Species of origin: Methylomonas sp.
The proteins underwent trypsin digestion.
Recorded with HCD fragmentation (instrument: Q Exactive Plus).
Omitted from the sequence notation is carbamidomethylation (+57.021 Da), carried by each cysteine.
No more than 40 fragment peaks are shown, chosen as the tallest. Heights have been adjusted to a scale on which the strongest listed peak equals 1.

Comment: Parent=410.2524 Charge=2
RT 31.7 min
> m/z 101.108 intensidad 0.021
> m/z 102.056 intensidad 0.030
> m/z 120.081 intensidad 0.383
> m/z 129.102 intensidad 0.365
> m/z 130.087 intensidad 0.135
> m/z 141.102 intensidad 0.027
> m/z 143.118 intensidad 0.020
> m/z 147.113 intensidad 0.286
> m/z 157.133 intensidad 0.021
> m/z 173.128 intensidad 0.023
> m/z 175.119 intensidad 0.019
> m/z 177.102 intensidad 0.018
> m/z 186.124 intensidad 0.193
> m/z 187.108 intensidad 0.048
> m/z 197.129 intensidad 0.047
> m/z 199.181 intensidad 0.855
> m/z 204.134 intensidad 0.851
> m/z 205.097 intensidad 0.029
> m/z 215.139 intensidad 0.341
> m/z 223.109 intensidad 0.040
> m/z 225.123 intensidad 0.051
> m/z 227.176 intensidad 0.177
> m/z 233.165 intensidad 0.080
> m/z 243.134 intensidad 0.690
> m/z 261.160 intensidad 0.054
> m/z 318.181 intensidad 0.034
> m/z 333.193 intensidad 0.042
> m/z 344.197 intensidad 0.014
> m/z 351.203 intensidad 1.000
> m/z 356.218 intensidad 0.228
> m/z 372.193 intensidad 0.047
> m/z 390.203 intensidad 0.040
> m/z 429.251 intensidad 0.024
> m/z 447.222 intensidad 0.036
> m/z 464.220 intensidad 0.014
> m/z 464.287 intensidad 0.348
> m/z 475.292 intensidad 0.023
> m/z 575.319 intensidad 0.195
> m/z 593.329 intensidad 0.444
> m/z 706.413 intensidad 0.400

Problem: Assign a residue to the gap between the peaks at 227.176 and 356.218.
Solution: They sit 129.042 apart, and that matches glutamate (E) (residue mass 129.043).

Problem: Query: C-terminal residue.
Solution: That is lysine (K).

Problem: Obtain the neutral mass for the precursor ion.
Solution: In daltons, 818.490, from (m/z − 1.00728) × 2.

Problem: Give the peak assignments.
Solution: 101.11 = immonium K | 102.06 = immonium E | 120.08 = immonium F | 129.10 = y1-H2O | 130.09 = y1-NH3 | 147.11 = y1 | 177.10 = int FG-CO | 186.12 = y2-H2O | 187.11 = y2-NH3 | 199.18 = a2 | 204.13 = y2 | 205.10 = int FG | 215.14 = int LE-CO | 225.12 = int LE-H2O | 227.18 = b2 | 233.17 = int LF-CO | 243.13 = int LE | 261.16 = int LF | 318.18 = int LFG | 333.19 = y3-H2O | 351.20 = y3 | 356.22 = b3 | 372.19 = int ELF-H2O | 390.20 = int ELF | 447.22 = int ELFG | 464.29 = y4 | 575.32 = y5-H2O | 593.33 = y5 | 706.41 = y6

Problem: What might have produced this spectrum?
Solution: ILELFGK
Assignment confidence: 0.99

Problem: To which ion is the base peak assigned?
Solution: m/z 351.203: y3, the last 3 residues (FGK), charge 1+.

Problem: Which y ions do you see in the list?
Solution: y1, y2, y3, y4, y5 and y6.

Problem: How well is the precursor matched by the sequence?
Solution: Error in ppm: +0.1 (calculated m/z 410.2524).

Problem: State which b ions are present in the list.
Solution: b2 and b3.